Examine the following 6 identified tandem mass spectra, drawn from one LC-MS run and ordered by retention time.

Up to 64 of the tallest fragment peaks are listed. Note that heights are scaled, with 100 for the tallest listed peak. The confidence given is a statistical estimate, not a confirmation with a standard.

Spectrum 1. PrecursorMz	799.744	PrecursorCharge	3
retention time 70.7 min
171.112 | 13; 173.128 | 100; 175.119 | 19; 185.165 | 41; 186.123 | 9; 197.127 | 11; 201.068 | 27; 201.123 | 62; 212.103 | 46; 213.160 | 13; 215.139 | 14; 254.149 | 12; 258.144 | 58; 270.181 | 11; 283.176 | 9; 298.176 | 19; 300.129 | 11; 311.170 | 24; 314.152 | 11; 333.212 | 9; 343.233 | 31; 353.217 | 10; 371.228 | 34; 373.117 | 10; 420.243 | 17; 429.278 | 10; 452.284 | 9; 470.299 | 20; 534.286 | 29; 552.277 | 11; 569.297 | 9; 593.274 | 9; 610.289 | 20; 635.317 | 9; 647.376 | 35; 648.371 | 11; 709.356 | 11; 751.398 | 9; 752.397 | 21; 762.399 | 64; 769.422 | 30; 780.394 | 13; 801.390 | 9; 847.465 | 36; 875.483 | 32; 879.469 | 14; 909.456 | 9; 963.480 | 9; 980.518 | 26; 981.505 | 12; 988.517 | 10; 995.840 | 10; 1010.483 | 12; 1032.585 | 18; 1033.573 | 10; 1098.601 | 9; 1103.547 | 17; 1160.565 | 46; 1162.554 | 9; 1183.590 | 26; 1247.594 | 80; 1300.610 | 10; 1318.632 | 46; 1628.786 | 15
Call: TVGIVGNQPNVASGC[Nethylmaleimide]LDINSSVK
Certainty: near certain, 99%
Calculated mass: 2396.2006 Da
Backbone bonds with an ion: 16 of 22
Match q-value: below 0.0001
Protein: Propionyl-CoA carboxylase beta chain, mitochondrial (Pccb, P07633)
Annotated peaks:
| m/z | ion |
|---|---|
| 333.212 | y3 +SVK |
| 420.243 | y4 +S |
| 534.286 | y5 +N |
| 647.376 | y6 +I |
| 762.399 | y7 +D |
| 875.483 | y8 +L |
| 1103.547 | y9 +C[Nethylmaleimide] |
| 552.277 | y9++ |
| 1160.565 | y10 +G |
| 1247.594 | y11 +S |
| 1318.632 | y12 +A |
| 709.356 | y13++ +V |
| 1628.786 | y15 +PN |
| 201.123 | b2 +TV |
| 258.144 | b3 +G |
| 371.228 | b4 +I |
| 470.299 | b5 +V |
| 769.422 | b8 +GNQ |
| 980.518 | b10 +PN |
| 1300.610 | y12-H2O |
| 353.217 | b4-H2O |
| 452.284 | b5-H2O |
| 751.398 | b8-H2O |
| 752.397 | b8-NH3 |
| 963.480 | b10-NH3 |
| 173.128 | a2 |
| 343.233 | a4 |
| 171.112 | internal-GI |
| 185.165 | internal-IV-CO |
| 212.103 | internal-PN |
| 213.160 | internal-IV |
| 270.181 | internal-VGI |
| 300.129 | internal-GNQ |
| 311.170 | internal-PNV |
| 373.117 | internal-SGC[Nethylmaleimide] |

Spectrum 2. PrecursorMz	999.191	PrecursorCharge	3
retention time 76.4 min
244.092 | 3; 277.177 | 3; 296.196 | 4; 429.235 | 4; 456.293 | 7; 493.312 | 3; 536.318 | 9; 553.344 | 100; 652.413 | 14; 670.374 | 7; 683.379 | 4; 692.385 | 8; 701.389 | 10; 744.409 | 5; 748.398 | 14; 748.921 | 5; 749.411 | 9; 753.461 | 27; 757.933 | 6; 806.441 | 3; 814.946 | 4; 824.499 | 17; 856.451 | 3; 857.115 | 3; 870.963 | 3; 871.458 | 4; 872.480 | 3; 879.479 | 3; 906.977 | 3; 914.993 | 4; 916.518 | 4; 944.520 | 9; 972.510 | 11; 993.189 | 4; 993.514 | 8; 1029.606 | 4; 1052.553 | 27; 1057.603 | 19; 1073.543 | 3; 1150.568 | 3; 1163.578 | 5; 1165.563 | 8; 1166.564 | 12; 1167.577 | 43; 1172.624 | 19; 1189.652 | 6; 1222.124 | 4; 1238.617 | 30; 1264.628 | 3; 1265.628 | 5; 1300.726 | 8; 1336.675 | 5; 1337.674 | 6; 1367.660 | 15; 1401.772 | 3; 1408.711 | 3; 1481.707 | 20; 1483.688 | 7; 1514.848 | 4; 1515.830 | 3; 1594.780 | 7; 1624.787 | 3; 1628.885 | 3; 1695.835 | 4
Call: VTLDYRPVIDKTLNEADC[Nethylmaleimide]ATVPPAIR
Certainty: near certain, 99%
Calculated mass: 2994.5485 Da
Backbone bonds with an ion: 17 of 25
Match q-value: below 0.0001
Protein: Succinate dehydrogenase [ubiquinone] flavoprotein subunit, mitochondrial (Sdha, Q920L2)
Annotated peaks:
| m/z | ion |
|---|---|
| 456.293 | y4 |
| 553.344 | y5 +P |
| 277.177 | y5++ |
| 652.413 | y6 +V |
| 753.461 | y7 +T |
| 824.499 | y8 +A |
| 1052.553 | y9 +C[Nethylmaleimide] |
| 1167.577 | y10 +D |
| 1238.617 | y11 +A |
| 1367.660 | y12 +E |
| 1481.707 | y13 +N |
| 1594.780 | y14 +L |
| 1695.835 | y15 +T |
| 429.235 | b4 |
| 748.398 | b6 +YR |
| 944.520 | b8 +PV |
| 1057.603 | b9 +I |
| 1172.624 | b10 +D |
| 1300.726 | b11 +K |
| 1401.772 | b12 +T |
| 701.389 | b12++ |
| 1514.848 | b13 +L |
| 757.933 | b13++ |
| 1628.885 | b14 +N |
| 814.946 | b14++ |
| 879.479 | b15++ +E |
| 914.993 | b16++ +A |
| 972.510 | b17++ +D |
| 536.318 | y5-NH3 |
| 296.196 | b3-H2O |
| 692.385 | b12-H2O++ |
| 748.921 | b13-H2O++ |
| 806.441 | b14-NH3++ |
| 870.963 | b15-NH3++ |
| 1163.578 | b20-H2O++ |
| 916.518 | a8 |
| 1029.606 | a9 |
| 993.189 | precursor-H2O+++ |
| 993.514 | precursor-NH3+++ |
| 244.092 | internal-NE |
| 871.458 | b15-NH3++ isotope |

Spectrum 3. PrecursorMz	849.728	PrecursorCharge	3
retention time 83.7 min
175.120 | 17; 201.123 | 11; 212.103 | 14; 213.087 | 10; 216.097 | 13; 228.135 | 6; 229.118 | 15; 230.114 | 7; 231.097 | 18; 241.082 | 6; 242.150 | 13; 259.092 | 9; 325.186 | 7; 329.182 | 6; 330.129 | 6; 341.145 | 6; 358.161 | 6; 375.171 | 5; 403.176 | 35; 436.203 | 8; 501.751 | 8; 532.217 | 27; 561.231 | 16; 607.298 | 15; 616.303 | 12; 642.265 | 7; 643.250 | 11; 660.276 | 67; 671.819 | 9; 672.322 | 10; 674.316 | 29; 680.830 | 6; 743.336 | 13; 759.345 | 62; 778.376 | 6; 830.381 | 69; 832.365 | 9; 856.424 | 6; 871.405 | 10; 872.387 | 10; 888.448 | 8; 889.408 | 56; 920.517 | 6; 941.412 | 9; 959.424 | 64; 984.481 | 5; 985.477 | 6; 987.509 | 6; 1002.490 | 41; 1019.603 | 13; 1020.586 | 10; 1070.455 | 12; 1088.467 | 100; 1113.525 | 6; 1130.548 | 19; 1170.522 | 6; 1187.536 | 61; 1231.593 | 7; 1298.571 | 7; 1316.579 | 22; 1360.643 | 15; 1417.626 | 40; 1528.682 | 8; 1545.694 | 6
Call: KMDADLSQLQTEVEEAVQEC[Nethylmaleimide]R
Certainty: near certain, 99%
Calculated mass: 2546.1629 Da
Backbone bonds with an ion: 16 of 20
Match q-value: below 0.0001
Annotated peaks:
| m/z | ion |
|---|---|
| 175.120 | y1 +R |
| 403.176 | y2 +C[Nethylmaleimide] |
| 532.217 | y3 +E |
| 660.276 | y4 +Q |
| 759.345 | y5 +V |
| 830.381 | y6 +A |
| 959.424 | y7 +E |
| 1088.467 | y8 +E |
| 1187.536 | y9 +V |
| 1316.579 | y10 +E |
| 1417.626 | y11 +T |
| 1545.694 | y12 +Q |
| 375.171 | b3 +KMD |
| 561.231 | b5 +AD |
| 674.316 | b6 +L |
| 889.408 | b8 +SQ |
| 1002.490 | b9 +L |
| 501.751 | b9++ |
| 1130.548 | b10 +Q |
| 1231.593 | b11 +T |
| 616.303 | b11++ |
| 1360.643 | b12 +E |
| 680.830 | b12++ |
| 642.265 | y4-H2O |
| 643.250 | y4-NH3 |
| 941.412 | y7-H2O |
| 1070.455 | y8-H2O |
| 1170.522 | y9-NH3 |
| 1298.571 | y10-H2O |
| 743.336 | b7-H2O |
| 871.405 | b8-H2O |
| 872.387 | b8-NH3 |
| 436.203 | b8-H2O++ |
| 984.481 | b9-H2O |
| 985.477 | b9-NH3 |
| 1113.525 | b10-NH3 |
| 607.298 | b11-H2O++ |
| 671.819 | b12-H2O++ |
| 201.123 | internal-LS |
| 212.103 | internal-QT-H2O |
| 213.087 | internal-TE-H2O |
| 216.097 | internal-SQ |
| 228.135 | internal-VQ |
| 229.118 | internal-DL |
| 230.114 | internal-QT |
| 231.097 | internal-TE |
| 241.082 | internal-EE-H2O |
| 242.150 | internal-QL |
| 259.092 | internal-EE |
| 329.182 | internal-LSQ |
| 330.129 | internal-EEA |
| 358.161 | internal-EVE |
| 672.322 | b12-H2O++ isotope |

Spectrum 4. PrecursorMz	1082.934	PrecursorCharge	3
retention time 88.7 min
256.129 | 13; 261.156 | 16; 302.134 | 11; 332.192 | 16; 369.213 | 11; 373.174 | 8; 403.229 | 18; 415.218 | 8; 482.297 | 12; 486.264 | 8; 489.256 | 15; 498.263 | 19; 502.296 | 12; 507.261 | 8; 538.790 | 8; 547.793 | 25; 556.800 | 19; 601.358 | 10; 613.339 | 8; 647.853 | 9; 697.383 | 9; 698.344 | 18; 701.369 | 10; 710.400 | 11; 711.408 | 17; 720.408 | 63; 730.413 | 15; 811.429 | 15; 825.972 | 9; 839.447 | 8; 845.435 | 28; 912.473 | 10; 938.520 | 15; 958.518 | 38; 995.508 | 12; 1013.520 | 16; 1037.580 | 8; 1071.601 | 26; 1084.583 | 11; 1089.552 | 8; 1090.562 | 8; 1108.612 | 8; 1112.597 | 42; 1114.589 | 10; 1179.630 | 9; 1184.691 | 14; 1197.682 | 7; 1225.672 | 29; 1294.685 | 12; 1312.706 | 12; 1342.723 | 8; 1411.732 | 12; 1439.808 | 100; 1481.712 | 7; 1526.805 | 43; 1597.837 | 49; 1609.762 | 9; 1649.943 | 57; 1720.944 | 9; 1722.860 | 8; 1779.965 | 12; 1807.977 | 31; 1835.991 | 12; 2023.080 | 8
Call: SERLPDLTTVISVDAPLPGTLLLDEVVAAGGK
Certainty: near certain, 99%
Calculated mass: 3245.7759 Da
Backbone bonds with an ion: 21 of 31
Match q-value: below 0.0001
Protein: Medium-chain acyl-CoA ligase ACSF2, mitochondrial (Acsf2, Q499N5)
Annotated peaks:
| m/z | ion |
|---|---|
| 261.156 | y3 +GGK |
| 332.192 | y4 +A |
| 403.229 | y5 +A |
| 502.296 | y6 +V |
| 730.413 | y8 +EV |
| 845.435 | y9 +D |
| 958.518 | y10 +L |
| 1071.601 | y11 +L |
| 1184.691 | y12 +L |
| 1439.808 | y15 +PGT |
| 720.408 | y15++ |
| 1649.943 | y17 +PL |
| 1835.991 | y19 +DA |
| 486.264 | b4 |
| 698.344 | b6 +PD |
| 811.429 | b7 +L |
| 912.473 | b8 +T |
| 1013.520 | b9 +T |
| 507.261 | b9++ |
| 1112.597 | b10 +V |
| 556.800 | b10++ |
| 1225.672 | b11 +I |
| 613.339 | b11++ |
| 1312.706 | b12 +S |
| 1526.805 | b14 +VD |
| 1597.837 | b15 +A |
| 1807.977 | b17 +PL |
| 711.408 | y15-H2O++ |
| 995.508 | b9-H2O |
| 498.263 | b9-H2O++ |
| 547.793 | b10-H2O++ |
| 1294.685 | b12-H2O |
| 647.853 | b12-H2O++ |
| 697.383 | b13-H2O++ |
| 1197.682 | a11 |
| 256.129 | internal-PGT |
| 302.134 | internal-SVD |
| 369.213 | internal-LPGT |
| 373.174 | internal-SVDA |
| 415.218 | internal-ISVD |
| 482.297 | internal-PGTLL |

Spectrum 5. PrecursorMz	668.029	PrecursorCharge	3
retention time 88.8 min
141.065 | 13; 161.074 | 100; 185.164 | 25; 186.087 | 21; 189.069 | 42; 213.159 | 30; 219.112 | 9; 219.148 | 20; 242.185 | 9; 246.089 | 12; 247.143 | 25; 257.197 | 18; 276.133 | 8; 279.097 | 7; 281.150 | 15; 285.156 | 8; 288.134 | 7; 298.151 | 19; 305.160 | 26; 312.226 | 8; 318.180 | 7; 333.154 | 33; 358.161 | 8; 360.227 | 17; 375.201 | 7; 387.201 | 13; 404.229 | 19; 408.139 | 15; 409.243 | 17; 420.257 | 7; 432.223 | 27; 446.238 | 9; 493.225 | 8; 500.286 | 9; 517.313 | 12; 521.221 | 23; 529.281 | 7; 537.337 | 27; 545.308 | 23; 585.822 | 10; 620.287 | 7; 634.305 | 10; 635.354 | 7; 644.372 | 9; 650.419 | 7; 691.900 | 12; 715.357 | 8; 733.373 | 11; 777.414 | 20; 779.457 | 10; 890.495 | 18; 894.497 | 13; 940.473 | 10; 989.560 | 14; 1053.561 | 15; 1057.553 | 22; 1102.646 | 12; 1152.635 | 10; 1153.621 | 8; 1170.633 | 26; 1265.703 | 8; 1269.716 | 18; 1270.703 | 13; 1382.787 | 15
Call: GMGGAFVLVLYDEIKKYV
Certainty: near certain, 99%
Calculated mass: 2001.0645 Da
Backbone bonds with an ion: 13 of 17
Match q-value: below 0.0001
Protein: ADP/ATP translocase 1 (Slc25a4, Q05962)
Annotated peaks:
| m/z | ion |
|---|---|
| 281.150 | y2 +YV |
| 409.243 | y3 +K |
| 537.337 | y4 +K |
| 650.419 | y5 +I |
| 779.457 | y6 +E |
| 894.497 | y7 +D |
| 1057.553 | y8 +Y |
| 529.281 | y8++ |
| 1170.633 | y9 +L |
| 585.822 | y9++ |
| 1269.716 | y10 +V |
| 635.354 | y10++ |
| 1382.787 | y11 +L |
| 691.900 | y11++ |
| 189.069 | b2 +GM |
| 246.089 | b3 +G |
| 521.221 | b6 +GAF |
| 620.287 | b7 +V |
| 733.373 | b8 +L |
| 1152.635 | y9-H2O |
| 1153.621 | y9-NH3 |
| 715.357 | b8-H2O |
| 161.074 | a2 |
| 493.225 | a6 |
| 185.164 | internal-VL-CO |
| 186.087 | internal-GGA |
| 213.159 | internal-VL |
| 219.112 | internal-AF |
| 219.148 | internal-FV-CO |
| 242.185 | internal-IK |
| 247.143 | internal-FV |
| 257.197 | internal-KK |
| 276.133 | internal-GAF |
| 279.097 | internal-YD |
| 312.226 | internal-VLV |
| 318.180 | internal-AFV |
| 333.154 | internal-GGAF |
| 358.161 | internal-DEI |
| 360.227 | internal-FVL |
| 375.201 | internal-GAFV |
| 408.139 | internal-YDE |
| 420.257 | internal-KKY |

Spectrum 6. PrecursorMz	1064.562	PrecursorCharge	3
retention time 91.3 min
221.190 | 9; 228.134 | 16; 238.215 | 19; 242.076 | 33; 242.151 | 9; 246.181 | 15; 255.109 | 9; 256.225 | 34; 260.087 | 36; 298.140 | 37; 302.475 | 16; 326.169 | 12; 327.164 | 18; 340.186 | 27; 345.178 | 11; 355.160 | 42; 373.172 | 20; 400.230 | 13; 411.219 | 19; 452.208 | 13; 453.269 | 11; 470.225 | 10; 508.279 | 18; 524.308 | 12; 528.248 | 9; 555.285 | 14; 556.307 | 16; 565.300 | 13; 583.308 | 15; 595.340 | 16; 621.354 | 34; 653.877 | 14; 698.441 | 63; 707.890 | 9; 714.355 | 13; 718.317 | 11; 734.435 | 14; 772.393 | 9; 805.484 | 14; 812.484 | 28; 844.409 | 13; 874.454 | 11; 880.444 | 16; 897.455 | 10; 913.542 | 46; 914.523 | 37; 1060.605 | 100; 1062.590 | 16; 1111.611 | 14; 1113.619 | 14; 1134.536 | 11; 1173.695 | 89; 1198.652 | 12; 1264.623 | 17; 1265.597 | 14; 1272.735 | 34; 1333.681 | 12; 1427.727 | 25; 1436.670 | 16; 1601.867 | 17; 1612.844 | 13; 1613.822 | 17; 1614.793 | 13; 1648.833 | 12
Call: DGSIPLPAEILAGGC[Nethylmaleimide]AGGSQVIFTNPLEIVK
Certainty: very likely, 90%
Calculated mass: 3190.6584 Da
Backbone bonds with an ion: 13 of 30
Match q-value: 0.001
Protein: Electrogenic aspartate/glutamate antiporter SLC25A12, mitochondrial (Slc25a12, F1LX07)
Annotated peaks:
| m/z | ion |
|---|---|
| 246.181 | y2 +VK |
| 698.441 | y6 |
| 812.484 | y7 +N |
| 913.542 | y8 +T |
| 1060.605 | y9 +F |
| 1173.695 | y10 +I |
| 1272.735 | y11 +V |
| 1601.867 | y15 |
| 260.087 | b3 +DGS |
| 373.172 | b4 +I |
| 470.225 | b5 +P |
| 583.308 | b6 +L |
| 880.444 | b9 +PAE |
| 242.076 | b3-H2O |
| 355.160 | b4-H2O |
| 452.208 | b5-H2O |
| 565.300 | b6-H2O |
| 345.178 | a4 |
| 228.134 | internal-QV |
| 242.151 | internal-LAG |
| 298.140 | internal-PAE |
| 340.186 | internal-PLE |
| 453.269 | internal-PLEI |
| 508.279 | internal-PLPAE |
| 524.308 | internal-PAEIL |

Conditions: The sample under study is from Rattus norvegicus. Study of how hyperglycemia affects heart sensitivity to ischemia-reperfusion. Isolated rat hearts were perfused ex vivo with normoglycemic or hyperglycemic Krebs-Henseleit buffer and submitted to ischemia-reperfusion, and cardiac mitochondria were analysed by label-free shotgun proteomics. The sample: material: cardiac mitochondria; treatment: ex vivo ischemia-reperfusion; medium: hyperglycemic Krebs-Henseleit buffer. Cleavage enzyme: trypsin. Acquisition was done on Q Exactive HF.